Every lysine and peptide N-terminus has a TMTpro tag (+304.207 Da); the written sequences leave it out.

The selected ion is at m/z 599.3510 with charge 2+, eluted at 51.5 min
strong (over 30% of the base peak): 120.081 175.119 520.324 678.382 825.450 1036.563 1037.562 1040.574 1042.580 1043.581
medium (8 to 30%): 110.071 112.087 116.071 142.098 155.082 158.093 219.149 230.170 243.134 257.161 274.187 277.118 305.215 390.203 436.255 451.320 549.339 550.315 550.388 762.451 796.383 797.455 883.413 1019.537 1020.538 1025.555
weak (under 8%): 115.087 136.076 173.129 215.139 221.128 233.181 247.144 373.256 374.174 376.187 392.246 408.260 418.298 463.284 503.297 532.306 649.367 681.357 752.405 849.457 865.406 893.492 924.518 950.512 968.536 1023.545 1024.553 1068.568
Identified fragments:
y(1)+	175.119
y(2)+	274.187
y(3)+	373.256
y(4)+	520.324
y(5)+	649.367
y(6)+	762.451
b(1)+	436.255
b(2)+	549.339
b(3)+	678.382
b(4)+	825.450
b(5)+	924.518
y(1)-NH3+	158.093
y(2)-NH3+	257.161
y(4)-NH3+	503.297
a(1)+	408.260
a(4)+	797.455
EFV internal	376.187
IEF internal	390.203
R-NH3 immonium	112.087
F immonium	120.081
intact tag	305.215
Leading candidate: MIEFVVR - 99%
Mods: only the fixed ones | Elemental formula: C49[13C]7H93N11[15N]2O13S | Calculated mass: 1196.6912 Da | Explained intensity: 44% | Backbone bonds with an ion: 6 of 6 | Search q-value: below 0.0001 | Protein: U2 snRNP-associated SURP motif-containing protein (U2SURP, O15042) | Order taken from the database: none

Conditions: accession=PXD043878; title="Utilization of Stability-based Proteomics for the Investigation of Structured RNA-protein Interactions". Sampled organism(s): Homo sapiens. The proteins were cleaved with trypsin. Instrument: Orbitrap Exploris 480, HCD.